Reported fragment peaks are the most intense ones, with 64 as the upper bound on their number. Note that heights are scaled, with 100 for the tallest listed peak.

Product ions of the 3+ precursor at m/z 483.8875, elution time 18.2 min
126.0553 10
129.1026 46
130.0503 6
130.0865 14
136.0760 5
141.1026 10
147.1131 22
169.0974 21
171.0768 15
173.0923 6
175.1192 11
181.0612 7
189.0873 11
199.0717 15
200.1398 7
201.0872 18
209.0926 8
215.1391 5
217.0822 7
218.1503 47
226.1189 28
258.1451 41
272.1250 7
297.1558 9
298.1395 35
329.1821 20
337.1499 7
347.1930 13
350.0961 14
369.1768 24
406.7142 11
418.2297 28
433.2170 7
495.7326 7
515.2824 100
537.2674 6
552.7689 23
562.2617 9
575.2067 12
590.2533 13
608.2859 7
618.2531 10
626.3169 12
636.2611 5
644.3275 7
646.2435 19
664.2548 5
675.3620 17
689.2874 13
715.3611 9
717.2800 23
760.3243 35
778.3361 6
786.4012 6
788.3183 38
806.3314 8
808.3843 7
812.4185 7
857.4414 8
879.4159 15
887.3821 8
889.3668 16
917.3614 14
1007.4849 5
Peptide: unassigned
Precursor neutral mass: 1448.641 Da

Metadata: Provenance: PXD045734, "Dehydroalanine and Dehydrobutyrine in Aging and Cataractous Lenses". This sample is of Homo sapiens origin. Sample conditions: material: lens fiber cells; extract: urea-insoluble fraction. Protease used: trypsin. Mass spectrometer Q Exactive, fragmentation HCD.